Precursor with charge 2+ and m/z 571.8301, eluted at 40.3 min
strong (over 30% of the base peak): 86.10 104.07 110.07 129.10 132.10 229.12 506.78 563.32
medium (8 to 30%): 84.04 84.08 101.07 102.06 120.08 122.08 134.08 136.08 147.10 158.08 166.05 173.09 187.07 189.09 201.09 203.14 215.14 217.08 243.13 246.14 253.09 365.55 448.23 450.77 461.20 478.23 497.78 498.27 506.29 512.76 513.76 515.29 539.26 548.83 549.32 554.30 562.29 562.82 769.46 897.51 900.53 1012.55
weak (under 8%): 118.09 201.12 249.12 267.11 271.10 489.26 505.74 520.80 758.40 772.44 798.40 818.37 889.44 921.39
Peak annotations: 132.10: y1 +L, 246.14: y2 +N, 772.44: y6, 900.53: y7 +K, 450.77: y7++, 515.29: y8++ +E, 243.13: b2 +LE, 769.46: b6, 897.51: b7 +Q, 506.29: b8++ +N, 229.12: y2-NH3, 1012.55: y8-NH3, 506.78: y8-NH3++, 497.78: b8-NH3++, 215.14: a2, 562.82: precursor-H2O++, 563.32: precursor-NH3++, 84.04: imm. E-H2O, 84.08: imm. K-NH3, 86.10: imm. L/I, 101.07: imm. Q, 102.06: imm. E
Sequences that fit:
1) LEKRLEQNL | confident, 99%
Modified residues: none | Calculated monoisotopic mass: 1141.6455 Da | Error: +0.1 ppm | Matched intensity: 49% | Bonds covered: 6 of 8 | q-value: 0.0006 | Protein: Golgin subfamily A member 1 (GOLGA1, Q92805) | Precursor neutral mass: 1141.646 Da | Residues the ladder does not order: R4-E6

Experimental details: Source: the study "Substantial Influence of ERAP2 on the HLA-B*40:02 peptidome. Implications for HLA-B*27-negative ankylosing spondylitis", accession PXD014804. Origin (species): Homo sapiens. The peptides were measured without protease digestion. Fragment spectra were generated by HCD and measured on Q Exactive.